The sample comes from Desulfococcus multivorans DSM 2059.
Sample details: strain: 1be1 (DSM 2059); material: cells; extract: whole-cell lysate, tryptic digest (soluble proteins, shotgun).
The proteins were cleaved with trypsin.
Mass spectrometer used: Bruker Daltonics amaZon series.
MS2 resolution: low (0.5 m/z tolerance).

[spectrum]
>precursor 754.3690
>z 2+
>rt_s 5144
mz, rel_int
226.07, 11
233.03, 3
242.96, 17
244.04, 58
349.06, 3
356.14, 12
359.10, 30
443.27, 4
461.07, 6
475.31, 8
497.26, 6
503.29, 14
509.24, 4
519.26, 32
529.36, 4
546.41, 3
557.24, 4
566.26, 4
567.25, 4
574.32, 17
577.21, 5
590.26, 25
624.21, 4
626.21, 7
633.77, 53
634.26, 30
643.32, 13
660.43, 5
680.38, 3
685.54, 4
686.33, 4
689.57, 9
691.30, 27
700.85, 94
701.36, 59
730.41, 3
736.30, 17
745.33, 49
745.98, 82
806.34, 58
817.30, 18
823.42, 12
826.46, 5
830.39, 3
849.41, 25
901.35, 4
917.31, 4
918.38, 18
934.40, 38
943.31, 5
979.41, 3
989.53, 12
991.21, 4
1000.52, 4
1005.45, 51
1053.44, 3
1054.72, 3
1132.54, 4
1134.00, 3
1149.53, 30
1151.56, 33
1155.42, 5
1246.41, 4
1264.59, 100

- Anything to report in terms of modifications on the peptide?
  Yes, as follows: carbamidomethylation on C10.

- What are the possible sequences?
  IELFAQDTAC[Carbamidomethyl]DPK (firm, 99%)

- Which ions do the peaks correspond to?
  y2-H2O or b2-NH3 226.07
b2 242.96
y2 244.04
b3 356.14
y3 359.10
a4 475.31
b4 503.29
y4 519.26
a5 546.41
b5 574.32
y5 590.26
y11 2+ 633.77
y6 691.30
p-H2O 2+ 745.33
y7 806.34
b7 817.30
b8-NH3 901.35
y8-NH3 917.31
b8 918.38
y8 934.40
b9 989.53
y9 1005.45
b10-NH3 1132.54
b10 1149.53
b11 1264.59

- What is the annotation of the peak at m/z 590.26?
  m/z 590.26 is labelled y5, which refers to the last 5 residues (ACDPK), charge 1+.